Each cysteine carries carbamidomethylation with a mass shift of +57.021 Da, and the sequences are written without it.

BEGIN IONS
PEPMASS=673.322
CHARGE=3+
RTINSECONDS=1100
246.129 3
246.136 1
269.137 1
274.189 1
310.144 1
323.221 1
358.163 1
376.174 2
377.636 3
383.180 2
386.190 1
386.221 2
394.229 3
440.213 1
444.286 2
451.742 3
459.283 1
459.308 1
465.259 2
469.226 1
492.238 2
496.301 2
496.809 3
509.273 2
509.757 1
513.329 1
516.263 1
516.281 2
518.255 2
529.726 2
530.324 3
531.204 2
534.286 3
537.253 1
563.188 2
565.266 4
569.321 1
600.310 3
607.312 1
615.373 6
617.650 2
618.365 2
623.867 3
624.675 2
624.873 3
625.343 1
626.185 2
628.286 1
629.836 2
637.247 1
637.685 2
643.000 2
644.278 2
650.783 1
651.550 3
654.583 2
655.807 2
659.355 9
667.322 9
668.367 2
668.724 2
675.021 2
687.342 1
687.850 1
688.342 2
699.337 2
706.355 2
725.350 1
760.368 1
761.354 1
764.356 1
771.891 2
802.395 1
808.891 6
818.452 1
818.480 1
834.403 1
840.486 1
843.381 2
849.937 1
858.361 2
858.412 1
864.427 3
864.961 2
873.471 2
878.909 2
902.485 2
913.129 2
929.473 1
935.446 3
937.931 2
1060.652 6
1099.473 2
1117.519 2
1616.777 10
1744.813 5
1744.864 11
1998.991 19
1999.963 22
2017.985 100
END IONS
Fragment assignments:
| m/z | ion |
|---|---|
| 2017.985 | prec |
| 1744.864 | y15 |
| 1616.777 | y14 |
| 659.355 | y6 |
| 667.322 | prec-H2O+++ |
| 808.891 | y14++ |
| 1744.813 | b15 |
| 394.229 | y7++ |
| 451.742 | y8++ |
| 864.427 | y15-NH3++ |
| 246.129 | a2 |
| 902.485 | y8 |
| 1099.473 | b9-NH3 |
| 492.238 | b8-H2O++ |
| 629.836 | y11++ |
| 358.163 | internal-EDL |
| 628.286 | b5-NH3 |
| 929.473 | y16++ |
| 687.342 | y12++ |
| 516.263 | b4 |
| 274.189 | y2 |
First choice: CLKNEDLQDDKEAANVR
Estimated confidence: confident
Modifications: only the fixed ones
Formula: C81H136N26O32S
Explained intensity: 49%
Cleavages seen: 10 of 16
Protein: Sister-chromatid cohesion protein 3 (SCC3, O82265)
Measured neutral mass: 2016.944 Da
Order taken from the database: L7-D9, E12-N15, V16-R17

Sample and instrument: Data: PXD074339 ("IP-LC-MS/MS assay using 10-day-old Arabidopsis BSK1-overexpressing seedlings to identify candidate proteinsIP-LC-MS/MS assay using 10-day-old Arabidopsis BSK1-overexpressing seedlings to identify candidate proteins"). Organism of origin: Arabidopsis thaliana. The study seeks proteins that interact with the kinase BSK1 in Arabidopsis. Sample details: material: seedlings; time: 10 days; extract: anti-GFP immunoprecipitation. The protease here was trypsin. Peptides were fragmented with CID and the spectra were recorded on timsTOF Pro.